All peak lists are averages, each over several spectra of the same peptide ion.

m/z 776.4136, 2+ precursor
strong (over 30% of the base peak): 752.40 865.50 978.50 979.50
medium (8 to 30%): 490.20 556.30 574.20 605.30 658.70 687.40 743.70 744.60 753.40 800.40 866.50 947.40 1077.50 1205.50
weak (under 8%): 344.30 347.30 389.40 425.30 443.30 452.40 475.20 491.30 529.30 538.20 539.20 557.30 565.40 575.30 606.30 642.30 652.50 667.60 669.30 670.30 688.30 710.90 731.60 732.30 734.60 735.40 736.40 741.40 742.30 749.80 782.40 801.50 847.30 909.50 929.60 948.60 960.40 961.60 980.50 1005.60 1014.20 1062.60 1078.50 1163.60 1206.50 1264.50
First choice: MSQQVIIFDTTLR
Posterior probability: 99%
Could also be: none found
PTMs: none | Chemical formula: C68H114N18O21S | Explained intensity: 78%
Ions assigned: 389.40 [y3] | 475.20 [b4] | 490.20 [y4] | 491.30 [y4 iso1] | 556.30 [b5-H2O] | 574.20 [b5] | 575.30 [b5 iso1] | 605.30 [y5] | 606.30 [y5 iso1] | 669.30 [b6-H2O] | 687.40 [b6] | 688.30 [b6 iso1] | 752.40 [y6] | 753.40 [y6 iso1] | 782.40 [b7-H2O] | 800.40 [b7] | 801.50 [b7 iso1] | 865.50 [y7] | 866.50 [y7 iso1] | 947.40 [b8] | 948.60 [b8 iso1] | 978.50 [y8] | 979.50 [y8 iso1] | 1062.60 [b9] | 1077.50 [y9] | 1078.50 [y9 iso1] | 1163.60 [b10] | 1205.50 [y10] | 1206.50 [y10 iso1] | 1264.50 [b11]

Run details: Sample from Escherichia coli. Peptides were fragmented with CID. MS2 resolution: low (0.5 m/z tolerance).